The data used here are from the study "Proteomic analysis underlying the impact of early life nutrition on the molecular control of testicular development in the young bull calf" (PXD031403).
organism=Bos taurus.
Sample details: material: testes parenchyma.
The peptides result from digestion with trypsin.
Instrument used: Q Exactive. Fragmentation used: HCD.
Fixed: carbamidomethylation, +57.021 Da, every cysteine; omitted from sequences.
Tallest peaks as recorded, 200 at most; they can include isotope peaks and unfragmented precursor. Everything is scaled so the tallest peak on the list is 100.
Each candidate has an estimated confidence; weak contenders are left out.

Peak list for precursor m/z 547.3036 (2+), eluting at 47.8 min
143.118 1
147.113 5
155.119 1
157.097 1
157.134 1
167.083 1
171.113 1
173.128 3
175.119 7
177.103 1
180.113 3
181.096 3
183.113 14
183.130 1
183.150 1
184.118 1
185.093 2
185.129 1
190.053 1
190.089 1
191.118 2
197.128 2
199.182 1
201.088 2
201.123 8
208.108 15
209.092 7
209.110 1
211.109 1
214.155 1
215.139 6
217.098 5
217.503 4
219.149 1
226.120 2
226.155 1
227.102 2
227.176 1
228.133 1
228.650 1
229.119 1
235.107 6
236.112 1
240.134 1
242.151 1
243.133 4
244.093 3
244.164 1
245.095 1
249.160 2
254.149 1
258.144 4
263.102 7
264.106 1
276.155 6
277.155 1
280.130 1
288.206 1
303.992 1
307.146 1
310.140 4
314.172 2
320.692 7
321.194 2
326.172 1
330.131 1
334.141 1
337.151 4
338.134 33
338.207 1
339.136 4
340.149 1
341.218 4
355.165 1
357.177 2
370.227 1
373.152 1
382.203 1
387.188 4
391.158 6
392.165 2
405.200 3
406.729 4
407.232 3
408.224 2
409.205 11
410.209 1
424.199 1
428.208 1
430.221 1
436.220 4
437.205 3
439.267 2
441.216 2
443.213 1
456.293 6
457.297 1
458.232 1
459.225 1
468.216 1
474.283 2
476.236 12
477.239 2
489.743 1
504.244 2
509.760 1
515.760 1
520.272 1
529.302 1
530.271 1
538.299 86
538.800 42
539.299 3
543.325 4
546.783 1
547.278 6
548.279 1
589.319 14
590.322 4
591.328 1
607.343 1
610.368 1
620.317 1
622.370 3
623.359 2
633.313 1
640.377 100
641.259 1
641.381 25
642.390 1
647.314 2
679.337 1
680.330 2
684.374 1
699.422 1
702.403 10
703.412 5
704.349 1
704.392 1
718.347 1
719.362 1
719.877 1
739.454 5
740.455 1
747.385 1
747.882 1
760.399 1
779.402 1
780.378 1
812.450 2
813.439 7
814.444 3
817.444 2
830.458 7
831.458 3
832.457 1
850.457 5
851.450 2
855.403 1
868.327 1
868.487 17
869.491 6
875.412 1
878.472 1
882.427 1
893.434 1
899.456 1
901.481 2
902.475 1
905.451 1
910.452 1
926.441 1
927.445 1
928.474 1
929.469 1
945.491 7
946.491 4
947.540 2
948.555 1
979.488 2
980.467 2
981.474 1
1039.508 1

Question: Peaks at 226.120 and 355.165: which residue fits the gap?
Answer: Observed difference: 129.045. Matching residue: glutamate (E). Residue mass: 129.043.

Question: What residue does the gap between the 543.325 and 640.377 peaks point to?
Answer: The step is 97.052; proline (P) has residue mass 97.053 and matches it.

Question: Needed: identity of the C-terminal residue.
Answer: Arginine, symbol R.

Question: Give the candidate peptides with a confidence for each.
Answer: QPEVPSPLAR, 0.99

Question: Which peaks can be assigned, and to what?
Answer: 175.119 -> y1; 456.293 -> y4; 543.325 -> y5; 640.377 -> y6; 320.692 -> y6^2; 370.227 -> y7^2; 868.487 -> y8; 226.120 -> b2; 355.165 -> b3; 439.267 -> y4-NH3; 622.370 -> y6-H2O; 208.108 -> b2-H2O; 209.092 -> b2-NH3; 337.151 -> b3-H2O; 338.134 -> b3-NH3; 436.220 -> b4-H2O; 437.205 -> b4-NH3; 718.347 -> b7-NH3; 901.481 -> b9-H2O; 538.299 -> p-H2O^2; 157.097 -> internal PS-CO; 157.134 -> internal LA-CO; 167.083 -> internal PS-H2O; 185.093 -> internal PS; 185.129 -> internal LA; 197.128 -> internal VP; 201.123 -> internal EV-CO; 211.109 -> internal EV-H2O; 227.102 -> internal PE; 229.119 -> internal EV; 326.172 -> internal PEV; 209.110 -> b2-H2O isotope; 321.194 -> y6^2 isotope; 339.136 -> b3-NH3 isotope; 457.297 -> y4 isotope; 538.800 -> p-H2O^2 isotope; 539.299 -> p-H2O^2 2nd isotope; 641.381 -> y6 isotope; 869.491 -> y8 isotope

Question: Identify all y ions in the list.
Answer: y1, y4, y5, y6, y7 and y8.

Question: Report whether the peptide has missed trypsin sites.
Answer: The peptide contains none.